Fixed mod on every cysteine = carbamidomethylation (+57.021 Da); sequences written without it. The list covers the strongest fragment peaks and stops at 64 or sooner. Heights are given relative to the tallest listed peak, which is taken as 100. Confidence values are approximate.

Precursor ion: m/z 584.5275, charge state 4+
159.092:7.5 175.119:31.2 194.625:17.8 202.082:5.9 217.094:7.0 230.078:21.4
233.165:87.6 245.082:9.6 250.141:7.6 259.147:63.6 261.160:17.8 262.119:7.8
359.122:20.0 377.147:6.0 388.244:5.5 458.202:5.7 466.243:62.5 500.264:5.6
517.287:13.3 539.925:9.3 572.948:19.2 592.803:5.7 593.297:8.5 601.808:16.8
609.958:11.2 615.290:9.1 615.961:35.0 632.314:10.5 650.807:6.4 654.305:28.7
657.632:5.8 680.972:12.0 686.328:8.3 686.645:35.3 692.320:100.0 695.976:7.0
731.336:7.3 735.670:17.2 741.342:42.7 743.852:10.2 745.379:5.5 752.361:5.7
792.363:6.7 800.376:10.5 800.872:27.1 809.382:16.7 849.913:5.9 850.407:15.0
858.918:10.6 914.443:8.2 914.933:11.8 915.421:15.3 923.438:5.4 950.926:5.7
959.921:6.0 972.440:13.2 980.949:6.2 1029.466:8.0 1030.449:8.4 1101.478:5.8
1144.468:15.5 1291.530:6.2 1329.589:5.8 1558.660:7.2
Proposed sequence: LFNDEVNWDRDWLDEGRR [confident]
PTMs: none
Calculated monoisotopic mass: 2334.0778 Da
Error: +1.3 ppm
From protein: Metallo-beta-lactamase domain protein (HMPREF0397_1186, D5RDA1)
Residues: 180-197
Taxon: Fusobacterium nucleatum
Neutral mass: 2334.081 Da
Annotation: 175.119 y1 | 388.244 y3 | 194.625 y3 2+ | 517.287 y4 | 259.147 y4 2+ | 632.314 y5 | 466.243 y7 2+ | 601.808 y9 2+ | 752.361 y11 2+ | 809.382 y12 2+ | 539.925 y12 3+ | 858.918 y13 2+ | 572.948 y13 3+ | 923.438 y14 2+ | 615.961 y14 3+ | 980.949 y15 2+ | 654.305 y15 3+ | 692.320 y16 3+ | 741.342 y17 3+ | 261.160 b2 | 500.264 y4-NH3 | 250.141 y4-H2O 2+ | 615.290 y5-NH3 | 914.443 y7-NH3 | 592.803 y9-H2O 2+ | 593.297 y9-NH3 2+ | 650.807 y10-NH3 2+ | 743.852 y11-NH3 2+ | 800.376 y12-H2O 2+ | 800.872 y12-NH3 2+ | 849.913 y13-H2O 2+ | 850.407 y13-NH3 2+ | 914.933 y14-NH3 2+ | 972.440 y15-NH3 2+ | 233.165 a2 | 202.082 int(ND-CO) | 230.078 int(ND) | 262.119 int(FN) | 359.122 int(NDE) | 377.147 int(FND) | 458.202 int(DEGR) | 159.092 Imm-W

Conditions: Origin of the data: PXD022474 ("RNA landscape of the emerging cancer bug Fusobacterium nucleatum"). The sample material stems from Fusobacterium nucleatum subsp. nucleatum ATCC 23726. Sample conditions: strain: ATCC 23726. Proteolysis: trypsin. Tandem mass spectra were obtained on Orbitrap Fusion by means of HCD fragmentation.